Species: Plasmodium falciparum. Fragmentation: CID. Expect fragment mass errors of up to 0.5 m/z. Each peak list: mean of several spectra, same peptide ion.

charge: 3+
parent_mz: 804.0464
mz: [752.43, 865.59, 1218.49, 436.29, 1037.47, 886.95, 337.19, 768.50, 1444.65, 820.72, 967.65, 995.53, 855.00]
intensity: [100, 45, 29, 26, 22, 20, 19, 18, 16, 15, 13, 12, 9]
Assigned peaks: 752.43 y6, 865.59 y7, 1037.47 y18++, 337.19 b2, 436.29 b3, 1218.49 b10, 1444.65 b12, 886.95 y15++ or b15++
Hits:
* (ac)-MYVTTGT(ph)NDILLTINDYVNK [0.45]
* (ac)-MYVT(ph)TGTNDILLTINDYVNK [0.20]
* (ac)-MYVTT(ph)GTNDILLTINDYVNK [0.20]
The peaks do not settle the modification site.